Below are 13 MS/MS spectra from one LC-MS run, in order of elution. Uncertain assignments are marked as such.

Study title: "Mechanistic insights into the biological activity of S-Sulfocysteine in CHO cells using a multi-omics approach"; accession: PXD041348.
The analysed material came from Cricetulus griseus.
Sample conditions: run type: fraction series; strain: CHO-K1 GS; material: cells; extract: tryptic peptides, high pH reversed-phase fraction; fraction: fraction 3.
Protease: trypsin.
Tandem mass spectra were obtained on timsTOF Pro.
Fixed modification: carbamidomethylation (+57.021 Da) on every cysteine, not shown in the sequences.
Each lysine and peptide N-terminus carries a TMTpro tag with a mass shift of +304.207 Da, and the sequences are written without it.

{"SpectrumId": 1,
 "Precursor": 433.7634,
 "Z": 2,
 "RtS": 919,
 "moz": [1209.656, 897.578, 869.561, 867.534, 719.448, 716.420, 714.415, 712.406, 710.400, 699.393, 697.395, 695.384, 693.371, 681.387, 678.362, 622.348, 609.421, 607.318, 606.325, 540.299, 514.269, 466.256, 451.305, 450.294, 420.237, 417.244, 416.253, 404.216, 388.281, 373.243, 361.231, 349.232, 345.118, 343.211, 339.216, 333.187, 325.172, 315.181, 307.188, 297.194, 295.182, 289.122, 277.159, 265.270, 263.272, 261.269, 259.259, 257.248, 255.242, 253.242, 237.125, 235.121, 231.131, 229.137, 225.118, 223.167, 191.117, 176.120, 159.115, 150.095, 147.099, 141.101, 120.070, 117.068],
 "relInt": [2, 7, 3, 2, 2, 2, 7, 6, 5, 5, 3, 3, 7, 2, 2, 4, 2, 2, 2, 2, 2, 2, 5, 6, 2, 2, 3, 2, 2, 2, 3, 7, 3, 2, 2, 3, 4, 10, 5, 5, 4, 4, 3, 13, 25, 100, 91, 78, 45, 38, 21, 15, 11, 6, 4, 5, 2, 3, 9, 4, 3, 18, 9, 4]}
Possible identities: none found

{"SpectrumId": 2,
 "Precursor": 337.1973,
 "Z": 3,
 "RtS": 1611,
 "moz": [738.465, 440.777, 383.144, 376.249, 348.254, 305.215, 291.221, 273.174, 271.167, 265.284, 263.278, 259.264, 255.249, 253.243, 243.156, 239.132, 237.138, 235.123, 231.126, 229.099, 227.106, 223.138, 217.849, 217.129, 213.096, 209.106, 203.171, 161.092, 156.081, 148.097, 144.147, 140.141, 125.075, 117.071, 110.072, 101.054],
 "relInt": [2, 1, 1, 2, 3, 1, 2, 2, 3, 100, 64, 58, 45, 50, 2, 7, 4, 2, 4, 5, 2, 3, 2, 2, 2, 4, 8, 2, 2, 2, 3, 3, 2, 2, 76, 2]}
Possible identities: unknown

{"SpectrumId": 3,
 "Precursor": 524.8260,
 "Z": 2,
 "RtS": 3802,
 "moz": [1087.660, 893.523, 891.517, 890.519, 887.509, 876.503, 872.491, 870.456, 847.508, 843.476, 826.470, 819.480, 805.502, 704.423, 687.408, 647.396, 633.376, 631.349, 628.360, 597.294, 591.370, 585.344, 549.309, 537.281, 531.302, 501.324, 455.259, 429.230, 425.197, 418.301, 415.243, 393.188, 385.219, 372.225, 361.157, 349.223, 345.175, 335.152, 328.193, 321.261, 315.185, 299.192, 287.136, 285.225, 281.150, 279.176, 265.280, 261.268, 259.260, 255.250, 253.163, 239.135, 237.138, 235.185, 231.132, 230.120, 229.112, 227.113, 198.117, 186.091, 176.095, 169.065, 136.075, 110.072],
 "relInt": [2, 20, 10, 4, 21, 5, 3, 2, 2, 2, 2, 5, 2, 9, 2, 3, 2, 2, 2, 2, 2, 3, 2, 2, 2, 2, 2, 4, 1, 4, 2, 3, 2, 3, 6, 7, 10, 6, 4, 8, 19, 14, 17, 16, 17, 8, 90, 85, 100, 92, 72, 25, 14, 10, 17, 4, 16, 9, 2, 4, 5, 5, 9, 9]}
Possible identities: unassigned

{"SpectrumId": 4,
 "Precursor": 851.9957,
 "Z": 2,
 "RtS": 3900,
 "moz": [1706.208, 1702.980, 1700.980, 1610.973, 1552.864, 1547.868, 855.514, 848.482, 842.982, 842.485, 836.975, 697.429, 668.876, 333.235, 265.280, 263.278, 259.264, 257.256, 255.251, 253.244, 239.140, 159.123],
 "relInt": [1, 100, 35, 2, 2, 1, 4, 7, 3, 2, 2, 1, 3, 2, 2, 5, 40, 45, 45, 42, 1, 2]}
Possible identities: not identified

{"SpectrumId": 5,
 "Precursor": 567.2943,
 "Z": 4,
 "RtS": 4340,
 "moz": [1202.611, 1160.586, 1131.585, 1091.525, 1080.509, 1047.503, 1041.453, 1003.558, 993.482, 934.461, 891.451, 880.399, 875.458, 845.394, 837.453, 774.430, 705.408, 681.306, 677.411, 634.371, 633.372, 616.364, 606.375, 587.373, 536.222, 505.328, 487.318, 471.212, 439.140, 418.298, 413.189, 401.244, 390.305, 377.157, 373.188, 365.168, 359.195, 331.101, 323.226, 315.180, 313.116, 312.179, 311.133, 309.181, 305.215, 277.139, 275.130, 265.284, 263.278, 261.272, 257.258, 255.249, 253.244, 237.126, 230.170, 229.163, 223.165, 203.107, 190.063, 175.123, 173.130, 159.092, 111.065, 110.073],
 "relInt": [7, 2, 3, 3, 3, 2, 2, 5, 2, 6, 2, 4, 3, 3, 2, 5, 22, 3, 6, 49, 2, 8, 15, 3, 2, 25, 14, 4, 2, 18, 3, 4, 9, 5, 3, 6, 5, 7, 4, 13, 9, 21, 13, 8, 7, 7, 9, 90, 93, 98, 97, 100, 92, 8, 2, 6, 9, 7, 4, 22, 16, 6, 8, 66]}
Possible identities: unidentified

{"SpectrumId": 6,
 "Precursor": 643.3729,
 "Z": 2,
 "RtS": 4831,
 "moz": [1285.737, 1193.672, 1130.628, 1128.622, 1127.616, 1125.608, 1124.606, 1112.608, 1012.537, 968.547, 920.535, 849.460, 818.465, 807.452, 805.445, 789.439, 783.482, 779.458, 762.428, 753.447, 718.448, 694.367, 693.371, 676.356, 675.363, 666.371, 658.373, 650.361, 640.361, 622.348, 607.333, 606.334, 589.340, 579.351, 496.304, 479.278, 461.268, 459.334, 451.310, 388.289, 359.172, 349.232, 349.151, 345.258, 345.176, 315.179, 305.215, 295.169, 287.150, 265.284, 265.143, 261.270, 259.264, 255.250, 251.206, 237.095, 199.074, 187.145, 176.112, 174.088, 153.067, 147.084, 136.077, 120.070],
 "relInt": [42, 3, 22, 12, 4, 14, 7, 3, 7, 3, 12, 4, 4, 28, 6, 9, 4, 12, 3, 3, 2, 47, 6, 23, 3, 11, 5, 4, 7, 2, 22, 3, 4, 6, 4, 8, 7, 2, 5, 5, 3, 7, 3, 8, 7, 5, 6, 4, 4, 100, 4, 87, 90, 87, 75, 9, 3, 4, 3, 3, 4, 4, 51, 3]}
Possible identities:
1. YATLATVSR - outside chance
Peak identities: 818.465 y8, 640.361 b3 +YAT, 753.447 b4 +L, 315.179 y6-NH3++, 622.348 b3-H2O, 1285.737 parent, 136.077 imm(Y), 305.215 tag ion

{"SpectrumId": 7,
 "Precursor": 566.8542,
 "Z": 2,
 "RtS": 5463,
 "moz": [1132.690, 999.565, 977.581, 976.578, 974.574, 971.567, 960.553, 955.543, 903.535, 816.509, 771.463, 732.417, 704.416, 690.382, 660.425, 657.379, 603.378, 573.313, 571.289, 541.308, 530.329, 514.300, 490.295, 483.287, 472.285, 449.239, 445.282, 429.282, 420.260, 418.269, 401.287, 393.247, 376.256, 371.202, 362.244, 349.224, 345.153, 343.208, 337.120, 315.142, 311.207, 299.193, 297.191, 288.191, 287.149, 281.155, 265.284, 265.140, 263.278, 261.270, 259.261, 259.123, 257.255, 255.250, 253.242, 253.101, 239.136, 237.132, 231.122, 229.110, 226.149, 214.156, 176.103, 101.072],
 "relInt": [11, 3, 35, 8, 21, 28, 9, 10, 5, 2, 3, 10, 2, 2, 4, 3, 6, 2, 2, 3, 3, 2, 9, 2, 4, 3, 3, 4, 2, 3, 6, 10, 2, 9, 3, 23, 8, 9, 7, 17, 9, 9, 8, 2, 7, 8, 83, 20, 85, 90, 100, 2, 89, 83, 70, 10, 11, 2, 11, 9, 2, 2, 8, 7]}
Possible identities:
1. GQLELLR - outside chance
Peak identities: 401.287 y3 +LLR, 530.329 y4 +E, 771.463 y6 +QL, 490.295 b2 +GQ, 603.378 b3 +L, 732.417 b4 +E, 472.285 b2-H2O, 101.072 imm(Q)

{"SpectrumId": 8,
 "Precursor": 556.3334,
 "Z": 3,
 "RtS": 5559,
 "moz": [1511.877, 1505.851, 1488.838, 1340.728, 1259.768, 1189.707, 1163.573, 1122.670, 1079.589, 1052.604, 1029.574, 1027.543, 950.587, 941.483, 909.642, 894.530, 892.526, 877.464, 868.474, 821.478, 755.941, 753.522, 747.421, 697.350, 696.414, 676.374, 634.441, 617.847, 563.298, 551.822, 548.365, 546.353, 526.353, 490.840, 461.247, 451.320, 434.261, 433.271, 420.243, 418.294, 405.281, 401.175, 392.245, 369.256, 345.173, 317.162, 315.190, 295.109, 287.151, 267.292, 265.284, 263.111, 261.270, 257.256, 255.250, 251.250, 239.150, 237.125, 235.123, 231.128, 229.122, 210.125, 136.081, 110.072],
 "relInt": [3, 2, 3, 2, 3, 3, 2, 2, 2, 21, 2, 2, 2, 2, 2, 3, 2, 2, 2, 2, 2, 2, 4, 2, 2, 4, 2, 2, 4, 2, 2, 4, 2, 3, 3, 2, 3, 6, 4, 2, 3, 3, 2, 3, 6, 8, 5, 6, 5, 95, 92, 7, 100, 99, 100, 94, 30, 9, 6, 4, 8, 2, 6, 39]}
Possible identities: none found

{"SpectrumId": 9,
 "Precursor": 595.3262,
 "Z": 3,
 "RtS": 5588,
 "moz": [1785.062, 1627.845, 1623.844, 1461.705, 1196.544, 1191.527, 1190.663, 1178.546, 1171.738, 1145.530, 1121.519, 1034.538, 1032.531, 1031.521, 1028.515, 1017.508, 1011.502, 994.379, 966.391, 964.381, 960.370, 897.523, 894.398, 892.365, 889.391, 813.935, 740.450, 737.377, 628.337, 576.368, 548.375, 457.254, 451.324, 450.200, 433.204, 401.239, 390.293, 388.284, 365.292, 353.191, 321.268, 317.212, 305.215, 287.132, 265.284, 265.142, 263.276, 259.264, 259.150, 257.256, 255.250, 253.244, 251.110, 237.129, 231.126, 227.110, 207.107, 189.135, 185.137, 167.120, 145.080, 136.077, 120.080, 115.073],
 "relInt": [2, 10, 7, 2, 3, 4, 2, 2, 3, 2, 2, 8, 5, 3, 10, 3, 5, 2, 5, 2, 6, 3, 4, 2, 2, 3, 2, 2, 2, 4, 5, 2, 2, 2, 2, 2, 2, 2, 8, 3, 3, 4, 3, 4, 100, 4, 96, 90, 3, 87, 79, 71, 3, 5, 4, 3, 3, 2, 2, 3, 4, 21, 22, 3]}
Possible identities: unknown

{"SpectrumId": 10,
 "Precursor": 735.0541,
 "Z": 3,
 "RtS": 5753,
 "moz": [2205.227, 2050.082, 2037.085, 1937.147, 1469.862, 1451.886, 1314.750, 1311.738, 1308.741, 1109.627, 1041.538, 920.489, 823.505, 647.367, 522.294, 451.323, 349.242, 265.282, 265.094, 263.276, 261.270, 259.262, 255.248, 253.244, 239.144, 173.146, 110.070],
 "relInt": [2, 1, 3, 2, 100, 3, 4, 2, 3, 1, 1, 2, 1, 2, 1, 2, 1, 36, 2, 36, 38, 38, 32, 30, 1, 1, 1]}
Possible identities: no reliable match

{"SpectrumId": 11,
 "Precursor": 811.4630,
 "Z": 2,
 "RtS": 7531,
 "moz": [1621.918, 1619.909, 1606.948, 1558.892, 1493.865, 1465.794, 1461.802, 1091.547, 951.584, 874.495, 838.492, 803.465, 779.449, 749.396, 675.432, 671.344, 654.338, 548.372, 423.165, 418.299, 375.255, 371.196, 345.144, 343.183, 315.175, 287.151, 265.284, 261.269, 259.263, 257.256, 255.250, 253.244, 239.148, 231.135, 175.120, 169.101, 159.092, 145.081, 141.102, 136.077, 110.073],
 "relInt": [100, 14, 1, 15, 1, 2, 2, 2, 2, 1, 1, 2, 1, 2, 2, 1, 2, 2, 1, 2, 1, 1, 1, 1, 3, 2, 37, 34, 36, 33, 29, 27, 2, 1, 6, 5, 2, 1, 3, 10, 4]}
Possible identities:
1. LLSGYLPANVDR - favoured
Peak identities: 175.120 y1 +R, 671.344 y6, 1091.547 y10, 418.299 b1 +L, 675.432 b4 +LSG, 838.492 b5 +Y, 951.584 b6 +L, 1621.918 parent, 136.077 imm(Y)

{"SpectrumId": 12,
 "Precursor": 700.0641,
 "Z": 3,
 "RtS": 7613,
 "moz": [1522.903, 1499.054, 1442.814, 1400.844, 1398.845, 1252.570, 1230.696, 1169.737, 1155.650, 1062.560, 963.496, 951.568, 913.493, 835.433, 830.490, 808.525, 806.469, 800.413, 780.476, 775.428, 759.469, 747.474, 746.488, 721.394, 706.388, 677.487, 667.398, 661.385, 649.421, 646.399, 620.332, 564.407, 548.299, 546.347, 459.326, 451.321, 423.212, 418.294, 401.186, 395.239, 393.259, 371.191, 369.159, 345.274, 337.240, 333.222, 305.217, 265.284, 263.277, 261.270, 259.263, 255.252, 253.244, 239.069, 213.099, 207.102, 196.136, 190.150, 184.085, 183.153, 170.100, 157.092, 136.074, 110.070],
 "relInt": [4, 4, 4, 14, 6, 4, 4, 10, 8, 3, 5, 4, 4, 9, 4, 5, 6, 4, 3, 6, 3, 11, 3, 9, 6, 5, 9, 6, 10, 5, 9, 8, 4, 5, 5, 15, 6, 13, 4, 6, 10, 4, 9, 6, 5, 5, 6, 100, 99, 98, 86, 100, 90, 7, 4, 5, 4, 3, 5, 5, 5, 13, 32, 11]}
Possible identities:
1. LCQEQLELLSEK - favoured
Peak identities: 451.321 y1 +K, 667.398 y3 +SE, 780.476 y4 +L, 418.294 b1 +L, 706.388 b3 +CQ, 835.433 b4 +E, 963.496 b5 +Q, 305.217 tag ion

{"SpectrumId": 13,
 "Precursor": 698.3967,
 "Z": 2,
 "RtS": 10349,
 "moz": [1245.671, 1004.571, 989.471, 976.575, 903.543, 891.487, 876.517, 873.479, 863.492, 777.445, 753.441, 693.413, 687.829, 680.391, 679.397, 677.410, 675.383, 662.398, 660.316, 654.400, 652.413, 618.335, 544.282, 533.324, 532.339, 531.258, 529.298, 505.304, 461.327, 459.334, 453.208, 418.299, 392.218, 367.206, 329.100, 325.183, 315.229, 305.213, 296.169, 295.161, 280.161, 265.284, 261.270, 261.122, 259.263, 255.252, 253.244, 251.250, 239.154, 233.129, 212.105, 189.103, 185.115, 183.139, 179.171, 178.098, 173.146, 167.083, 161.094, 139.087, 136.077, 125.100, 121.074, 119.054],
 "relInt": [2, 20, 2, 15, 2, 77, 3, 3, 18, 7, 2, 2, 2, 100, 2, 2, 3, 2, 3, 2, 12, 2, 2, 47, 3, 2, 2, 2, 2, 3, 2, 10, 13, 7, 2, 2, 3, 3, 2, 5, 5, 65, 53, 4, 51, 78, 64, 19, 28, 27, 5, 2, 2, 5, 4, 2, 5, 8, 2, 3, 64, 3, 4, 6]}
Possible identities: none found